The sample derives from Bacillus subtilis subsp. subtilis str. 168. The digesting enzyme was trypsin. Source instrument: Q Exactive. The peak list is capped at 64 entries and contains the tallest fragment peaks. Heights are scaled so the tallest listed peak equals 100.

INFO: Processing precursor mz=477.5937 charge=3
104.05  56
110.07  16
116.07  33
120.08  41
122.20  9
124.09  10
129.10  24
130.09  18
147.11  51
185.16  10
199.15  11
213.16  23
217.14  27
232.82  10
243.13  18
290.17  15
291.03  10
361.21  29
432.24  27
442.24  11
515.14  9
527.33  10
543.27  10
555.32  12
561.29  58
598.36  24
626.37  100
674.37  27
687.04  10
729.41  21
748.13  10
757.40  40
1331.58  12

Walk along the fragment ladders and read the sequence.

Precursor m/z = 477.5937, charge = 3+, neutral mass = 1429.759 Da.

y series | from C-terminus | start H2O + H+ (19.018):
y1 147.11: +128.09 = K
y2 290.17: +143.06 = E(+14.02)
y3 361.21: +71.04 = A
y4 432.24: +71.03 = A
y5 561.29: +129.05 = E
y6 674.37: +113.08 = L/I
From the last y ion up to MH+: 756.40 = a gap, not read here

Take a proton (1.007) as the start and read the b series from the N-terminus:
b 442.24: +441.23 = a gap, not read here
b 555.32: +113.08 = L/I
b 626.37: +71.05 = A
b 757.40: +131.03 = M

Combined: <gap 441.23>LAMLEAAE(me)K. These steps give only the mass of each gap. Each L may be isoleucine.

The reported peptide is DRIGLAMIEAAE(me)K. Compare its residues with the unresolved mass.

Gap 441.23 -> DRIG (441.234)
The peptide's calculated mass is 1429.760 Da.

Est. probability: 0.90
Marked peaks: imm(M) = 104.05 | y1-H2O+ = 129.10 | y1-NH3+ = 130.09 | y1+ = 147.11 | internal IE = 243.13 | y2+ = 290.17 | y3+ = 361.21 | y4+ = 432.24 | b4+ = 442.24 | a5+ = 527.33 | y5-H2O+ = 543.27 | b5+ = 555.32 | y5+ = 561.29 | b6+ = 626.37 | y6+ = 674.37 | a7+ = 729.41 | b7+ = 757.40